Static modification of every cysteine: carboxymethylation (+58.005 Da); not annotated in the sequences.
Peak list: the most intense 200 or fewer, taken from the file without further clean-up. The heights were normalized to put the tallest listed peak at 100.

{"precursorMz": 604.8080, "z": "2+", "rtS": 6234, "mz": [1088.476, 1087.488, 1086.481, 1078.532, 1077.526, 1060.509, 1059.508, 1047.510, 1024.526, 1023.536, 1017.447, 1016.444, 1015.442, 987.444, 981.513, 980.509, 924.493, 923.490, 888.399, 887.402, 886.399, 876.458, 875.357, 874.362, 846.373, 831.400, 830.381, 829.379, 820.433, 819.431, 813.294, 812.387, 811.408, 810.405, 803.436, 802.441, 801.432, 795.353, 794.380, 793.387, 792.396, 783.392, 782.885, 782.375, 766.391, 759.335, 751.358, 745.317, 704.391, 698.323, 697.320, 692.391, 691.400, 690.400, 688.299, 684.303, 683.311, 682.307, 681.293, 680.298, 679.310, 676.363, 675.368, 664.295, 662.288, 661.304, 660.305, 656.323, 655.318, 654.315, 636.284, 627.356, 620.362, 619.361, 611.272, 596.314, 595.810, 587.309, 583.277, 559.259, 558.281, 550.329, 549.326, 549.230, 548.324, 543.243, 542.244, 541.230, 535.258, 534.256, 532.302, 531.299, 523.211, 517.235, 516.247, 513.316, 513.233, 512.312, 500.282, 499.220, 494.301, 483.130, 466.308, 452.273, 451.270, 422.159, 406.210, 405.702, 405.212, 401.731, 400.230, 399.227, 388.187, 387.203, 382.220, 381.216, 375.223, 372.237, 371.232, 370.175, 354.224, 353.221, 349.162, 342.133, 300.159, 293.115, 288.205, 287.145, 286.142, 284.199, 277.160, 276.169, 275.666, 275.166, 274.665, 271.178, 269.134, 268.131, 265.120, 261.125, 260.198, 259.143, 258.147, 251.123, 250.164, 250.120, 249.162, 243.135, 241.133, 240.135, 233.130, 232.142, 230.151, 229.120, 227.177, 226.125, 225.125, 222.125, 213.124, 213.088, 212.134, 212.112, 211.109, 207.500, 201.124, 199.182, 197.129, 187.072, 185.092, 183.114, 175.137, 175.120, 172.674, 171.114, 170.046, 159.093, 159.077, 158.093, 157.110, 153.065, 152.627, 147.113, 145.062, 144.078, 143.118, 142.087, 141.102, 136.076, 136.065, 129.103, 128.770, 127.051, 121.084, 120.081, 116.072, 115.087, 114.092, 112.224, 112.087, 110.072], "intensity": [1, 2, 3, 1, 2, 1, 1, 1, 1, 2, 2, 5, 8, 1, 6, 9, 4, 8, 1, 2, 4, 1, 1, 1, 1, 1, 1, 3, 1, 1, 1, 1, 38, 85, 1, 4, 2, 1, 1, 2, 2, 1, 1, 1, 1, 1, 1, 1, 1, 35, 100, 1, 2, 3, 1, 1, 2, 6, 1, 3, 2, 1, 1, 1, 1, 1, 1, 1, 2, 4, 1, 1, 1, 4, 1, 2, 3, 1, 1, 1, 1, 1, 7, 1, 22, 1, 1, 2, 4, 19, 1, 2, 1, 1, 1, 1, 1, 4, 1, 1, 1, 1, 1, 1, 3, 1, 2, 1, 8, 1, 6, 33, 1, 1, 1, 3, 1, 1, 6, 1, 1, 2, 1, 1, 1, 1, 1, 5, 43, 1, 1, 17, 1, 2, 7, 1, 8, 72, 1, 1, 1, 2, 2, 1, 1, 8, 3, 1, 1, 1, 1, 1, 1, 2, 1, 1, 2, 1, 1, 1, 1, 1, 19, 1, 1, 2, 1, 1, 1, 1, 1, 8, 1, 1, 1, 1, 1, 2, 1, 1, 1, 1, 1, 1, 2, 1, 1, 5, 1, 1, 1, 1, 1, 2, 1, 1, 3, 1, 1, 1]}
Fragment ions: 697.320: y6; 810.405: y7; 268.131: b3-H2O; 286.142: b3; 811.408: y7 isotope; 698.323: y6 isotope; 399.227: b4; 211.109: b2-H2O; 980.509: y9; 269.134: b3-H2O isotope; 175.120: y1; 923.490: y8; 371.232: a4; 400.230: b4 isotope; 981.513: y9 isotope; 287.145: b3 isotope; 924.493: y8 isotope; 512.312: b5; 381.216: b4-H2O; 680.298: y6-NH3; 595.810: precursor-H2O++; 229.120: b2; 793.387: y7-NH3; 258.147: a3; 596.314: precursor-H2O++ isotope; 199.182: int. LL-CO; 143.118: int. IG-CO; 120.081: Imm-F; 158.093: y1-NH3; 212.112: b2-H2O isotope; 583.277: y5; 494.301: b5-H2O; 513.316: b5 isotope; 284.199: int. IGL; 372.237: a4 isotope; 405.702: y7++; 201.124: a2; 227.177: int. LL; 171.114: int. IG; 382.220: b4-H2O isotope; 349.162: y6++; 232.142: y2; 157.110: y1-H2O; 112.087: Imm-R-NH3; 121.084: Imm-F isotope
Proposed peptide: DIGLLNFGM[Oxidation]GR
Probability correct: 75%
Close rivals: none of these (25%)

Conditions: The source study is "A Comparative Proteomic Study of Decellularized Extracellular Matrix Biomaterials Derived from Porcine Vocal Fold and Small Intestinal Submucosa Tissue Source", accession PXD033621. The material is from Sus scrofa. Recorded for this sample: material: vocal fold; treatment: decellularized. Protease: trypsin. Data acquired on Orbitrap Fusion.